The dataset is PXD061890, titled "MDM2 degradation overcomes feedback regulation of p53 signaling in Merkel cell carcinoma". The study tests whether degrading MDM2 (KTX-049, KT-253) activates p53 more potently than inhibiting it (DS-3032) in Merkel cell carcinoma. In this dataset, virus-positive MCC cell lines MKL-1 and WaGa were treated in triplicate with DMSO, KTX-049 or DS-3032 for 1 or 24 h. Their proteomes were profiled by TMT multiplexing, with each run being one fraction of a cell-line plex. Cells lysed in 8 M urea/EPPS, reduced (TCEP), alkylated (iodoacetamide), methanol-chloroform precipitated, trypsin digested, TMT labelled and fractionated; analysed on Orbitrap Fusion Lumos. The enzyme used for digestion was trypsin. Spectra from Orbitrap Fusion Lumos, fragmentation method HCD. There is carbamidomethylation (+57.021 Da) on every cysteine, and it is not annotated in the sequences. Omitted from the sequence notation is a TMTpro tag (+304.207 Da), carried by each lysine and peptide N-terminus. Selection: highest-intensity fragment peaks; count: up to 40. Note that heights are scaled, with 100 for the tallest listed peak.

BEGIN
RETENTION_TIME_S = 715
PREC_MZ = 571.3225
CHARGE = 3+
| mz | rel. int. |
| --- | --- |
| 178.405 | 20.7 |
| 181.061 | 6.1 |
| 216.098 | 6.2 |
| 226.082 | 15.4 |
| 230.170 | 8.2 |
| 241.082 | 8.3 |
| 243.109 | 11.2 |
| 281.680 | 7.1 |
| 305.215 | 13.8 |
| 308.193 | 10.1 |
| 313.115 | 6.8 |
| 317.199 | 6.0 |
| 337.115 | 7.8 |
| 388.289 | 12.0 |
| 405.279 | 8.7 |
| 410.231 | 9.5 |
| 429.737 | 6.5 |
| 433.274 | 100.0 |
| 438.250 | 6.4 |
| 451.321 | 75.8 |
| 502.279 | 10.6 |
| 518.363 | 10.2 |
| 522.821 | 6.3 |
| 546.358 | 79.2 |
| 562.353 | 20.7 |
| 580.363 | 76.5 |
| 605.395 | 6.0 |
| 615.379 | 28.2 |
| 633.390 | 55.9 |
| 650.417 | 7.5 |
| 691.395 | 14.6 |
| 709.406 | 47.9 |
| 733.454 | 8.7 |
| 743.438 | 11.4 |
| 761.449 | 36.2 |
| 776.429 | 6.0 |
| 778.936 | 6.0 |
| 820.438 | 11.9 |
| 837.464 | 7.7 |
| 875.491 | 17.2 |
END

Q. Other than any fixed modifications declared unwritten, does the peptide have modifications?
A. No modification to report.

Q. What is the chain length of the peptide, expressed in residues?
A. 9 residues in total.

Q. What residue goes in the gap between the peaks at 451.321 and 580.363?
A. The spacing of 129.042 matches glutamate (E), whose residue mass is 129.043.

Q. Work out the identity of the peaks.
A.
- int(SQ), 216.098
- int(QN), 243.109
- y2-H2O²⁺, 281.680
- intact tag, 305.215
- a1, 405.279
- y4-H2O²⁺, 410.231
- b1, 433.274
- y1, 451.321
- a2, 518.363
- b2, 546.358
- y2-H2O, 562.353
- y2, 580.363
- a3, 605.395
- b3-H2O, 615.379
- b3, 633.390
- y3-H2O, 691.395
- y3, 709.406
- a4, 733.454
- b4-H2O, 743.438
- b4, 761.449
- y4-NH3, 820.438
- y4, 837.464
- b5, 875.491

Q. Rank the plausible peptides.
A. QLSQNQEEK (prob. 99%)

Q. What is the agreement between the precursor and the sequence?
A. m/z (calc) = 571.3205; error = +3.4 ppm.

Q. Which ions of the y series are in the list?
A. y1, y2, y3 and y4.

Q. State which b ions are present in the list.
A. b1, b2, b3, b4 and b5.

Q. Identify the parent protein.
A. Centrosome-associated protein CEP250 (CEP250, Q9BV73), residues 1293 to 1301.